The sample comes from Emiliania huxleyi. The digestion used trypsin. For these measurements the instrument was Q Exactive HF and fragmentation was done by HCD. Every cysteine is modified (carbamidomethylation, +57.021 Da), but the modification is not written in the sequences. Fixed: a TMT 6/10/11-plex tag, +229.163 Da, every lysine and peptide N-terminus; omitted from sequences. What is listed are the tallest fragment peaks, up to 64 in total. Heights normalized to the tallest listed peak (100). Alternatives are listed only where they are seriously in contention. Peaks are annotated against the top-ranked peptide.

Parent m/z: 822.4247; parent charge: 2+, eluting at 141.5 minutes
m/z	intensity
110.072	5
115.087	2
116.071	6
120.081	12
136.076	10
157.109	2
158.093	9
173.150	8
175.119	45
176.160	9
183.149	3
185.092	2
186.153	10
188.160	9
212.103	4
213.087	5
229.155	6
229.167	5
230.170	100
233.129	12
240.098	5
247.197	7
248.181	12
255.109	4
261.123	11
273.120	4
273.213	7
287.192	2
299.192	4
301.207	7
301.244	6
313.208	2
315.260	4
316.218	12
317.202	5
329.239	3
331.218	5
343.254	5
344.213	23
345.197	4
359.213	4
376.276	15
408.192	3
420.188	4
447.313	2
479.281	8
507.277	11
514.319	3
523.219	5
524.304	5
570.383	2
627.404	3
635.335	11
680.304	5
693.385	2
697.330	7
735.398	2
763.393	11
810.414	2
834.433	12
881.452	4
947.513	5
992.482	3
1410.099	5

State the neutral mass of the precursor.
Neutral mass: 1642.835 Da; formula: (m/z − 1.00728) × 2.

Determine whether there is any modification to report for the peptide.
No, none to report.

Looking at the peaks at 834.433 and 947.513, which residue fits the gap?
gap=113.080; residue=leucine or isoleucine (L/I); residue mass=113.084

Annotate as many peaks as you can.
y1 175.119
y5 697.330
y6 810.414
y7 881.452
b1 344.213
b2 507.277
b3 635.335
b4 763.393
b5 834.433
b6 947.513
y1-H2O 157.109
y1-NH3 158.093
y2-NH3 273.120
y3-NH3 420.188
y5-NH3 680.304
y8-NH3 992.482
a1 316.218
a2 479.281
a4 735.398
int PYF 408.192
int PYFD 523.219
imm(F) 120.081
imm(Y) 136.076
cleaved tag 230.170

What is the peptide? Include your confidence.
{"NYQQALPYFDR": "99%"}

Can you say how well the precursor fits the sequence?
The mass error is +2.6 ppm, as the calculated m/z is 822.4226.

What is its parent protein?
NADH-quinone oxidoreductase subunit D domain-containing protein (EHUX00137_LOCUS15016, A0A7S3S6F1), residues 142 to 152.

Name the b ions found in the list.
b1, b2, b3, b4, b5 and b6.

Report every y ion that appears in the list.
y1, y5, y6 and y7.